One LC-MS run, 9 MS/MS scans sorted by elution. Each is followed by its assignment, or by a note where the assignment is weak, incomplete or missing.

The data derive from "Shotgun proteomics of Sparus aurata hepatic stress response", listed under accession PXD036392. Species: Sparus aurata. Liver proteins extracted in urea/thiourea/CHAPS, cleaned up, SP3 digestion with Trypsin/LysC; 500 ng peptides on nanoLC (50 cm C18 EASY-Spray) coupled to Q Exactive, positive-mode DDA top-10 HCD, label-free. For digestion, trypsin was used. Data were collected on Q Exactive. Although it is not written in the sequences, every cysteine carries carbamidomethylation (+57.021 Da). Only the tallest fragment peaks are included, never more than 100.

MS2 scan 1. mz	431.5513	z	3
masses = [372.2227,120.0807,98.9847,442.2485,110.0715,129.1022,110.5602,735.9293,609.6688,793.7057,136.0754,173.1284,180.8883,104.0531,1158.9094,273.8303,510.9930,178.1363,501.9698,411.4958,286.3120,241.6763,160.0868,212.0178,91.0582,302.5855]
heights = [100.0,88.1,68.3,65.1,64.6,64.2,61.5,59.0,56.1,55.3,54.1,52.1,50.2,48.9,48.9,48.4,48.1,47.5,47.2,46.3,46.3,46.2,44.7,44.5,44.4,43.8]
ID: KKDLSQPDSSTS
Posterior probability: 60%
Close rivals: none of these, probability 40%
Peak identities: b2 2+ 129.1022, b3 372.2227

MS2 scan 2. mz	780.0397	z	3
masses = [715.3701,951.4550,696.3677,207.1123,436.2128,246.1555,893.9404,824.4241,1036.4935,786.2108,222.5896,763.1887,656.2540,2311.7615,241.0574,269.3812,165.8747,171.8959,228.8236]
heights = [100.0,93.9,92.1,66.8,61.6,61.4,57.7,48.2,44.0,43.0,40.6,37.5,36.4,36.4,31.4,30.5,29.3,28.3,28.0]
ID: LGEHDIYRNEGTEQFISSSR
Posterior probability: 90%
Calculated monoisotopic mass: 2337.0986 Da
Stretches of unproven order: L1-H4, I6-E13, F15-I16, S17-R20
Peak identities: y4 436.2128, y6 696.3677, y7 824.4241, y15 2+ 893.9404, y16 2+ 951.4550, y9-H2O 1036.4935

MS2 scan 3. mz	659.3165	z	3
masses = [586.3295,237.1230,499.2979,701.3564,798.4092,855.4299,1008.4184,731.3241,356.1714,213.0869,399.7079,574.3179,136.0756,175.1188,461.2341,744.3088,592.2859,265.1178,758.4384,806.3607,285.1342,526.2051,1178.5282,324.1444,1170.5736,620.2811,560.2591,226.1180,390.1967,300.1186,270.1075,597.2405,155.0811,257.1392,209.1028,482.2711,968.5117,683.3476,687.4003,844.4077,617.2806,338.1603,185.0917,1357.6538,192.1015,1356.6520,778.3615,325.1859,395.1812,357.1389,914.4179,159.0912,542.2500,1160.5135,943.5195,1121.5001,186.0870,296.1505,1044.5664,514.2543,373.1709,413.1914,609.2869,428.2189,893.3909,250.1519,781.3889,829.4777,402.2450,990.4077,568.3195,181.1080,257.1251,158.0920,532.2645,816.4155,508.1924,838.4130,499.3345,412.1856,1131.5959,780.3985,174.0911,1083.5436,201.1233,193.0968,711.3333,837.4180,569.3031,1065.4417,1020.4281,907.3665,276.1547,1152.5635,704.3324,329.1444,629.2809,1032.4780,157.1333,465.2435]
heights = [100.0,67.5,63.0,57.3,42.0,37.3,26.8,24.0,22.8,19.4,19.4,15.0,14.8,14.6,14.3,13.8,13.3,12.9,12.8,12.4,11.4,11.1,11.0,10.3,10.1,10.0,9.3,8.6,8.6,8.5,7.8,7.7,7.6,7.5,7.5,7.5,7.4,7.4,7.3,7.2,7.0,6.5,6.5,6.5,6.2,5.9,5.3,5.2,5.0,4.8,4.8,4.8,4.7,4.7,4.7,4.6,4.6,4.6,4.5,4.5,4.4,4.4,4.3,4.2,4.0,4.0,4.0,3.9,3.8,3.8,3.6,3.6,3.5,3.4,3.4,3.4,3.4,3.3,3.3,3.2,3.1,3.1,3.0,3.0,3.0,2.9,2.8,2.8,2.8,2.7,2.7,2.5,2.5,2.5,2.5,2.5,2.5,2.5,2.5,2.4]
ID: TYFAHWSDLGPDSPQVR
Posterior probability: 99%
Calculated monoisotopic mass: 1974.9224 Da
Stretches of unproven order: T1-Y2, A4-H5, Q15-V16
Peak identities: Imm-Y 136.0756, GP internal 155.0811, y1-NH3 158.0920, Imm-W 159.0912, y1 175.1188, AH-CO internal 181.1080, SP internal 185.0917, AH internal 209.1028, PD internal 213.0869, PQ internal 226.1180, a2 237.1230, y4 2+ 250.1519, b2 265.1178, GPD internal 270.1075, HW-CO internal 296.1505, PDS internal 300.1186, HW internal 324.1444, PQV internal 325.1859, GPDS internal 357.1389, SDLG internal 373.1709, AHW internal 395.1812, y7 2+ 399.7079, y3 402.2450, b3 412.1856, y8 2+ 428.2189, y4-NH3 482.2711, y4 499.2979, HWSD internal 526.2051, FAHW internal 542.2500, y5-H2O 568.3195, y5-NH3 569.3031, y5 586.3295, a5 592.2859, b5 620.2811, b11-H2O 2+ 629.2809, y6-H2O 683.3476, y6 701.3564, a6 778.3615, y7-H2O 780.3985, y7-NH3 781.3889, y7 798.4092, b6 806.3607, y8-H2O 837.4180, y8 855.4299, b7 893.3909, y9 968.5117, b8-H2O 990.4077, b8 1008.4184, y10 1083.5436, b9 1121.5001, y11-H2O 1152.5635, b10-H2O 1160.5135, y11 1170.5736, b10 1178.5282, y12 1356.6520, y12 isotope 1357.6538
Further peaks fit a co-eluting peptide: HFAGFGNISTNAAIIANEK (3+, m/z 659.01): y2 276.1547, b2 285.1342, b3 356.1714, y3 390.1967, b4 413.1914, y4 461.2341, b5 560.2591, y5 574.3179, b6 617.2806, y6 687.4003, b7 731.3241, y7 758.4384, y8 829.4777, b8 844.4077, y9 943.5195, y10 1044.5664, y11 1131.5959

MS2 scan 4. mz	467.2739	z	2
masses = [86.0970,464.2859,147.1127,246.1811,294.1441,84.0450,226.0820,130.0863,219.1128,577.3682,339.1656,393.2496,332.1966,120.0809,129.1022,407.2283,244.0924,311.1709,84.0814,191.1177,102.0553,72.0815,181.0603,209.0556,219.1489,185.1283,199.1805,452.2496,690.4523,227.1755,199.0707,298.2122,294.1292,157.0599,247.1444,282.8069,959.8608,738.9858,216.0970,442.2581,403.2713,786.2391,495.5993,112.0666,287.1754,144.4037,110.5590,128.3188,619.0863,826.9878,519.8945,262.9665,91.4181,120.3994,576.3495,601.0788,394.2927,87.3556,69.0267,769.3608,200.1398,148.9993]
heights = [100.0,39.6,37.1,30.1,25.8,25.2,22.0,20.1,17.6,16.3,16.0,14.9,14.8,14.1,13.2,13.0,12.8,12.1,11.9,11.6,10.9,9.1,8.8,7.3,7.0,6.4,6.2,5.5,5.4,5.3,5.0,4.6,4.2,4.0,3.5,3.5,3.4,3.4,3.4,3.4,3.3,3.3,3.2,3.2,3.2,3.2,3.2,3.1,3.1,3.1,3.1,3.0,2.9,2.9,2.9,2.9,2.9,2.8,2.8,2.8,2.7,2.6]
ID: ENLLAFVK
Posterior probability: 99%
Calculated monoisotopic mass: 932.5331 Da
Stretches of unproven order: E1-N2
Peak identities: Imm-V 72.0815, Imm-E-H2O 84.0450, Imm-K-NH3 84.0814, Imm-L/I 86.0970, a1 102.0553, Imm-F 120.0809, y1-H2O 129.1022, y1-NH3 130.0863, y1 147.1127, LA internal 185.1283, AF-CO internal 191.1177, LL-CO internal 199.1805, a2 216.0970, AF internal 219.1128, FV-CO internal 219.1489, b2-H2O 226.0820, LL internal 227.1755, b2 244.0924, y2 246.1811, FV internal 247.1444, LLA internal 298.2122, LAF internal 332.1966, b3-H2O 339.1656, y3 393.2496, b4-H2O 452.2496, y4 464.2859, y5 577.3682, y6 690.4523

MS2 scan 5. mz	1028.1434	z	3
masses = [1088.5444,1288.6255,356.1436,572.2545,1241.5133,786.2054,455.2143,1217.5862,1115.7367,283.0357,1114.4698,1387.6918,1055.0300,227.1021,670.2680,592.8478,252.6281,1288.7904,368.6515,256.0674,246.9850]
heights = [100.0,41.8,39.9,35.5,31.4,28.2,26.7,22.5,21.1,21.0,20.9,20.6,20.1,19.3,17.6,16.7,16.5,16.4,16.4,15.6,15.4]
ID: LEEAEPDEAGAEPEEVVAEPETEVVESAK
Posterior probability: 60%
Close rivals: none of these, probability 40%
Peak identities: EP internal 227.1021, EPE internal 356.1436, PEEV internal 455.2143, b5 572.2545, y10 1088.5444, y11 1217.5862, b12 1241.5133, y12 1288.6255, y13 1387.6918

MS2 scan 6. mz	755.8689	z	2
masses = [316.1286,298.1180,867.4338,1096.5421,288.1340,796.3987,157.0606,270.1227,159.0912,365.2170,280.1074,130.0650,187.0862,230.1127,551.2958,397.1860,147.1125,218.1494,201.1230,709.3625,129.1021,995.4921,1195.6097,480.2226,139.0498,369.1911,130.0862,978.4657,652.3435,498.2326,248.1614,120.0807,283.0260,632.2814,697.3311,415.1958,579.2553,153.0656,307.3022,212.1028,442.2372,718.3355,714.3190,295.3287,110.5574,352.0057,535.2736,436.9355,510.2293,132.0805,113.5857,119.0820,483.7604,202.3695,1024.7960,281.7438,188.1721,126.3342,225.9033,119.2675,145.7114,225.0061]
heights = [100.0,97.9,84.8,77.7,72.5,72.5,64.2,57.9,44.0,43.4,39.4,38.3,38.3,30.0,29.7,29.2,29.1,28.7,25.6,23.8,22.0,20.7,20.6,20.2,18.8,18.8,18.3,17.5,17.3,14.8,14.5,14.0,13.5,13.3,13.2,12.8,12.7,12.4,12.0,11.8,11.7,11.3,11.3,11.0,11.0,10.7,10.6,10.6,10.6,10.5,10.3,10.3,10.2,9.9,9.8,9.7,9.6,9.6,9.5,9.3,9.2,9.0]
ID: EWVTQASGTWFAK
Posterior probability: 99%
Calculated monoisotopic mass: 1509.7252 Da
Stretches of unproven order: E1-W2
Peak identities: Imm-F 120.0807, y1-H2O 129.1021, y1-NH3 130.0862, y1 147.1125, Imm-W 159.0912, y2-NH3 201.1230, TQ-H2O internal 212.1028, y2 218.1494, TQ internal 230.1127, a2 288.1340, b2-H2O 298.1180, b2 316.1286, y3 365.2170, b3-H2O 397.1860, b3 415.1958, b4-H2O 498.2326, y4 551.2958, y5 652.3435, b6-H2O 697.3311, y6 709.3625, y7 796.3987, y8 867.4338, y9-NH3 978.4657, y9 995.4921, y10 1096.5421, y11 1195.6097

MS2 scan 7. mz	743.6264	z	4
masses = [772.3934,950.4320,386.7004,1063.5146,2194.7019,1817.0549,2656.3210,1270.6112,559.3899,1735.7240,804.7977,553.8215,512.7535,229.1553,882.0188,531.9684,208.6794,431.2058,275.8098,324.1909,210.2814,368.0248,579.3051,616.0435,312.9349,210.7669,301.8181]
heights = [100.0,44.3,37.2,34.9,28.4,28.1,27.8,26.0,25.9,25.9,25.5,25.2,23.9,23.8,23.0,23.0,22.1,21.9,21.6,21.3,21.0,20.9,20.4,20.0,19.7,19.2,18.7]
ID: GPHLSQTDGGIPFWIHTGNAIPSADQVR
Posterior probability: 60%
Close rivals: none of these, probability 40%
Peak identities: y7 2+ 386.7004, PFW internal 431.2058, y7 772.3934, b10 950.4320, b11 1063.5146

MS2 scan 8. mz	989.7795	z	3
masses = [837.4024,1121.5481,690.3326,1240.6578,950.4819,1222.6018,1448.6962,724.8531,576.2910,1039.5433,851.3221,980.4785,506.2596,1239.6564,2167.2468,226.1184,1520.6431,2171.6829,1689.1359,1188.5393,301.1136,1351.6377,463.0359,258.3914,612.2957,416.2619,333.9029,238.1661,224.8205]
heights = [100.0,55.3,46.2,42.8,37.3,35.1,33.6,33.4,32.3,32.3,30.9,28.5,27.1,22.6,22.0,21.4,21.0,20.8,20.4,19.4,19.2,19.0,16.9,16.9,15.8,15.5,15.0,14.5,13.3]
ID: YKVDYPQMYSEDPETGNIFNCIQR
Posterior probability: 90%
Calculated monoisotopic mass: 2966.3215 Da
Stretches of unproven order: Y1-D4, Y5-Y9, S10-D12, G16-N17, I22-R24
Peak identities: PQ internal 226.1184, y3 416.2619, b4 506.2596, y4 576.2910, PETGNI internal 612.2957, y5 690.3326, y12 2+ 724.8531, y6 837.4024, y7 950.4819, y9 1121.5481, b9 1188.5393, y10 1222.6018, y11 1351.6377, y12 1448.6962

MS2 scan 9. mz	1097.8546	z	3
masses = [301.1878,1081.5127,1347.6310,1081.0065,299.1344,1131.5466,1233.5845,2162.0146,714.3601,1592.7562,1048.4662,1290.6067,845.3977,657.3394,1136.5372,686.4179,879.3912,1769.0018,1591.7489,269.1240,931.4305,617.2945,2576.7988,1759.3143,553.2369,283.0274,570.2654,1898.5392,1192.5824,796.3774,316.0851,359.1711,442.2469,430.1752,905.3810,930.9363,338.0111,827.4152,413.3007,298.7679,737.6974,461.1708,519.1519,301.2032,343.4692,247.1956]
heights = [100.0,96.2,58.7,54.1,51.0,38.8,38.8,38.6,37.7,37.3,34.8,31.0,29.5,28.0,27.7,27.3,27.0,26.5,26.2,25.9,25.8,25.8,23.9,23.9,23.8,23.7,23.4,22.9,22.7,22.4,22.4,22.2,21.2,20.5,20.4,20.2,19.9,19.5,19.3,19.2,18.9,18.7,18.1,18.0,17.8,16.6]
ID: SPNMGPSSFILPGFGPNPFGGPPGHMGPMQPGK
Posterior probability: 90%
Calculated monoisotopic mass: 3290.5464 Da
Stretches of unproven order: S1-N3, G5-F9, P12-N17, P18-F19, P23-H25, P28-Q30, P31-K33
Peak identities: GPN internal 269.1240, b3 299.1344, y3 301.1878, NPF internal 359.1711, b4 430.1752, PGFGPN internal 570.2654, y12 2+ 617.2945, y6 657.3394, y7 714.3601, y16 2+ 796.3774, y8 845.3977, b9 905.3810, y22 2+ 1081.0065, y22 2+ isotope 1081.5127, b11 1131.5466, y11 1136.5372, y12 1233.5845, y13 1290.6067, y14 1347.6310, y16 1591.7489, y16 isotope 1592.7562